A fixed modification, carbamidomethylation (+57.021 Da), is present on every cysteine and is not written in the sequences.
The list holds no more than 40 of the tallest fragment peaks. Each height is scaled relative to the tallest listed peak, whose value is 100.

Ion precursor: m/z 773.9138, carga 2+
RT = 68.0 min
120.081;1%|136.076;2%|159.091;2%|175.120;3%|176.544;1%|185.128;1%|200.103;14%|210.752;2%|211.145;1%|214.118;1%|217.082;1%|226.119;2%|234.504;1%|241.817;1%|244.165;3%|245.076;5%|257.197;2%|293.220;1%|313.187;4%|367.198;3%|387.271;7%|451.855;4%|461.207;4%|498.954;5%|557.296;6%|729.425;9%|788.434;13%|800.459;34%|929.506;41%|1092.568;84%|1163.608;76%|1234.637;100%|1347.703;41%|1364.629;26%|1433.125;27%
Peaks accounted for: 175.120 is y1, 387.271 is y3, 729.425 is y6, 800.459 is y7, 929.506 is y8, 1092.568 is y9, 1163.608 is y10, 1234.637 is y11, 200.103 is b2, 313.187 is b3, 367.198 is b4-NH3, 185.128 is int(IA), 136.076 is Imm-Y
Proposed peptide: AQIAAYEAINDLVR (firm)
Modifications: none; Formula: C68H111N19O22; Theoretical neutral mass: 1545.8151 Da; Mass error: -1.3 ppm; Matched intensity: 72%; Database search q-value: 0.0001; Order not shown by the fragments: A1-Q2, I9-D11, L12-V13

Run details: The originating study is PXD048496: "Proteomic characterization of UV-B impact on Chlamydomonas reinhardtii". The sample was prepared from Chlamydomonas reinhardtii. Digestion enzyme: trypsin. The mass spectrometer was Q Exactive HF.